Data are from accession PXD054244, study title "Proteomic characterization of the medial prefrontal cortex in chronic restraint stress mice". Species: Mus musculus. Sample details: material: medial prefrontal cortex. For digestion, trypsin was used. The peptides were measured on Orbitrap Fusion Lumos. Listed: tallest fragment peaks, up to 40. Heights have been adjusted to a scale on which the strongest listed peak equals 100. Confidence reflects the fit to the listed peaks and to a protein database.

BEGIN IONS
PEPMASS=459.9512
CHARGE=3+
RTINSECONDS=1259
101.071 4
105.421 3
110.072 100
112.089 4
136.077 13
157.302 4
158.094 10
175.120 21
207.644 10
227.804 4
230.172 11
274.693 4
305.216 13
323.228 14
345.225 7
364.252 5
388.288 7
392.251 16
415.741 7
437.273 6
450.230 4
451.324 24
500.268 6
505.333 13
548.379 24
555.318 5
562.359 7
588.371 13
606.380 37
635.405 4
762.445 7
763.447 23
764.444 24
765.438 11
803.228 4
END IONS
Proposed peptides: {"(+304.21)-SITHSPK(+304.21)": "98%"}
Chemical formula: C49[13C]14H106N12[15N]4O17; Calculated monoisotopic mass: 1376.8273 Da; Mass error: +3.2 ppm; Share of listed intensity explained: 55%; Backbone bonds with an ion: 6 of 6; Protein match: Phytanoyl-CoA dioxygenase domain-containing protein 1 (Phyhd1, Q9DB26); Residues: 116-122; Organism: Mus musculus; Observed mass: 1376.832 Da; Order taken from the database: none
Fragment assignments: 451.324 -> y1 +K(+304.21); 548.379 -> y2 +P; 274.693 -> y2^2+; 635.405 -> y3 +S; 392.251 -> b1 +(+304.21)-S; 505.333 -> b2 +I; 606.380 -> b3 +T; 415.741 -> b5^2+ +HS; 588.371 -> b3-H2O; 364.252 -> a1; 110.072 -> Imm-H; 305.216 -> whole tag